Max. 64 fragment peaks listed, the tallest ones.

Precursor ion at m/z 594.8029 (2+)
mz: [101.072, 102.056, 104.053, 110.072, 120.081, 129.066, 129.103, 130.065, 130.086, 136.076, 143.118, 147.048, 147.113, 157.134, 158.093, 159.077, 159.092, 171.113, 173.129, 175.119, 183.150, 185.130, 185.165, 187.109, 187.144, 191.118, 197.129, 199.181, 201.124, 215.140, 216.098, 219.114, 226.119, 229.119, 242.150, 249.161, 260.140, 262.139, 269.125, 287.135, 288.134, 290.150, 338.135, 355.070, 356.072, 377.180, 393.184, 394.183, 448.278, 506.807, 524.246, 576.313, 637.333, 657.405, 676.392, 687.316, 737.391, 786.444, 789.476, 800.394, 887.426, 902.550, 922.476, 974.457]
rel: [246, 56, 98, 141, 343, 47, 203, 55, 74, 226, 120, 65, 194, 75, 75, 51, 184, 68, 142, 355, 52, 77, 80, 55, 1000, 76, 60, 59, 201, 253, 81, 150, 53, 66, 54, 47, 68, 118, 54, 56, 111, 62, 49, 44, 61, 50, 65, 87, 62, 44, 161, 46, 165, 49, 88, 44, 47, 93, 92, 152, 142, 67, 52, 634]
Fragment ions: imm F = 120.081; imm Y = 136.076; y1-NH3 = 158.093; internal-LS-CO = 173.129; y1 = 175.119; a2 = 187.144; b2-H2O = 197.129; internal-LS = 201.124; b2 = 215.140; y2 = 290.150; internal-SSY = 338.135; y3 = 377.180; y4 = 524.246; y5 = 637.333; y6 = 800.394; y7 = 887.426; y8 = 974.457
Candidate peptides:
- TLSSYLFSDR - very likely, 90%
Modified residues: none | Molecular formula: C53H81N13O18 | Matched intensity: 51% | Cleavages seen: 8 of 9

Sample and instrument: Peptides were produced with trypsin as the protease. Note that the instrument was Q Exactive.